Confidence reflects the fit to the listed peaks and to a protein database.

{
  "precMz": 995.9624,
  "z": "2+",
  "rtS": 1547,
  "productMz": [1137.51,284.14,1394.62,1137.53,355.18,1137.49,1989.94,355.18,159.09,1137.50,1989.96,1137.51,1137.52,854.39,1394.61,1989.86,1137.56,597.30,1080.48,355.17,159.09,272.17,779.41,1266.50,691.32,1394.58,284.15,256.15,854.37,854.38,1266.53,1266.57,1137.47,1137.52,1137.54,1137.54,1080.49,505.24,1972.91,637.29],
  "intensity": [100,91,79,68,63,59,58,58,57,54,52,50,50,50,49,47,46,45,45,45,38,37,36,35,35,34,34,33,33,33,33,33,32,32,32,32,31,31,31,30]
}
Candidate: APWIEQEGPEYWDRNT
Estimated confidence: almost certain
Modifications: none
Error: +12.3 ppm
Explained intensity: 29%
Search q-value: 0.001
Species: Homo sapiens
Observed mass: 1989.910 Da
Order not fixed by the main ion series: A1-W3, I4-E5, P9-E10, D13-T16
What each peak is: W immonium at 159.09, b3 at 355.18, y4 at 505.24, b5 at 597.30, y5 at 691.32, y6 at 854.38, b7 at 854.39, y8 at 1080.48, y9 at 1137.49, b10 at 1137.52, y10 at 1266.53, y11 at 1394.61

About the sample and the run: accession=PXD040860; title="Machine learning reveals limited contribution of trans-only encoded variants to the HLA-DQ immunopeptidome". Material from Homo sapiens was analysed. Sample details: run type: fraction series; strain: IHW09023; material: HLA-homozygous B lymphoblastoid cells; medium: RPMI with 15% fetal bovine serum and sodium pyruvate; extract: HLA-DQ-bound peptides (SPVL3 antibody affinity eluate); fraction: RP-HPLC fraction 23. Measurement was carried out with no protease digestion. MS/MS acquired on TripleTOF 5600.